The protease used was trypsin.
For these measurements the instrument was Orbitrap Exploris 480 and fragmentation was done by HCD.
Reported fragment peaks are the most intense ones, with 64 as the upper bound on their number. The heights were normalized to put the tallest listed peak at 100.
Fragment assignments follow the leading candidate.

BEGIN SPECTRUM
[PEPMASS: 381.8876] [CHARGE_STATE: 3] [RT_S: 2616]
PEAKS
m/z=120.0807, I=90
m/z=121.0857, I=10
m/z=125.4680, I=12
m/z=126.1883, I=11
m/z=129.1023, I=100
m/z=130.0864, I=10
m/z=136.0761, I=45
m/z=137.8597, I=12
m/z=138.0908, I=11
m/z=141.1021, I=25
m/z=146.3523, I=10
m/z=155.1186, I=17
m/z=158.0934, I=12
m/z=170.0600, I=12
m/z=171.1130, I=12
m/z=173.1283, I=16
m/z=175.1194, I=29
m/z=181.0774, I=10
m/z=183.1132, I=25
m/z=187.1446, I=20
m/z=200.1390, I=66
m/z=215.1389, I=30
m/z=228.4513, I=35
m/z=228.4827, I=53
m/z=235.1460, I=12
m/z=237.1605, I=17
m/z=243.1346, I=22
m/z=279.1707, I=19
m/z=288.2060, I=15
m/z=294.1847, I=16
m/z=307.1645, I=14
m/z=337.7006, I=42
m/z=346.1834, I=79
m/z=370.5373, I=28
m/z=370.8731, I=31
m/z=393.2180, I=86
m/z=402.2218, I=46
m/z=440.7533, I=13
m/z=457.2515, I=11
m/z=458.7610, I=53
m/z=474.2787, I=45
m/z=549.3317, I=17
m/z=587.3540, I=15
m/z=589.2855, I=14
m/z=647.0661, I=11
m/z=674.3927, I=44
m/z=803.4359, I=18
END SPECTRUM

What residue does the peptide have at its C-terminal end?
Arginine, symbol R.

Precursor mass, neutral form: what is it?
Evaluating 3 × (m/z − 1.00728) gives 1142.641 Da.

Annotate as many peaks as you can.
175.1194 -> y1 | 346.1834 -> y3 | 474.2787 -> y4 | 294.1847 -> y5 2+ | 674.3927 -> y6 | 337.7006 -> y6 2+ | 803.4359 -> y7 | 402.2218 -> y7 2+ | 458.7610 -> y8 2+ | 158.0934 -> y1-NH3 | 457.2515 -> y4-NH3 | 393.2180 -> y7-H2O 2+ | 200.1390 -> a2 | 215.1389 -> int. LE-CO | 243.1346 -> int. LE

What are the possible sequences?
NLLESLKGNR (confidence 99%)

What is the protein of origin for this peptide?
Poly(A) RNA polymerase, mitochondrial (MTPAP, Q9NVV4), residues 556 to 565.